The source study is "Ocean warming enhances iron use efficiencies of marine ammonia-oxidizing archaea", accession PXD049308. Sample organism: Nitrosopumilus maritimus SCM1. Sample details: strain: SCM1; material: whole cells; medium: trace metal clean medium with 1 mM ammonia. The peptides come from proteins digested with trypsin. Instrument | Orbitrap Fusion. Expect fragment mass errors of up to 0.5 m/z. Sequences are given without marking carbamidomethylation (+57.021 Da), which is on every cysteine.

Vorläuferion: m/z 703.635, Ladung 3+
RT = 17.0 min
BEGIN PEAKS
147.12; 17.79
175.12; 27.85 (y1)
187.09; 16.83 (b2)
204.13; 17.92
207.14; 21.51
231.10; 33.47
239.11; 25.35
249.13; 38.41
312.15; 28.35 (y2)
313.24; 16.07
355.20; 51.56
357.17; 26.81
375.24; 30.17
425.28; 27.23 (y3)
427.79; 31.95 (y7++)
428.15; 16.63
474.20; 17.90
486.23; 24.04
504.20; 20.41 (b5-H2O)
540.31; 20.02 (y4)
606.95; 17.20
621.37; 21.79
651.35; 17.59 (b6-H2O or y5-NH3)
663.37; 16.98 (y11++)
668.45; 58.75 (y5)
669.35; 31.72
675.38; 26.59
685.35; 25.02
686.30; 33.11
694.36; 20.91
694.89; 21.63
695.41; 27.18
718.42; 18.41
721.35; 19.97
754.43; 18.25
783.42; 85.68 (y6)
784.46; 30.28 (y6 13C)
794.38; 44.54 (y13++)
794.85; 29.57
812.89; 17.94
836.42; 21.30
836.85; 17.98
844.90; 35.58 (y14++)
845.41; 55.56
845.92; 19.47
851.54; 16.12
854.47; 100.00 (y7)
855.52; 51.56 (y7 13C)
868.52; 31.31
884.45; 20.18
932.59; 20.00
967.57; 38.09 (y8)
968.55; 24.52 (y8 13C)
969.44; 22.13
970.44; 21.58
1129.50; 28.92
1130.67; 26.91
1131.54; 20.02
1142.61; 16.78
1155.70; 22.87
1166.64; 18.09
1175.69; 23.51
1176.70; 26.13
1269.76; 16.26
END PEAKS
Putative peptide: EGSFTM(ox)DDNELADQDIHR 99%
Mods: oxidation on M6
Formula: C85H129N25O36S
Theoretical neutral mass: 2107.8753 Da
Intensity explained: 38%
Cleavages seen: 12 of 17
Protein match: Deoxyhypusine synthase (Nmar_0648, A9A3B5)
Position in protein: 104-121
Protein's organism: Nitrosopumilus maritimus
Measured neutral mass: 2107.883 Da
Order not shown by the fragments: E1-G2, S3-F4, M6-D7, D8-E10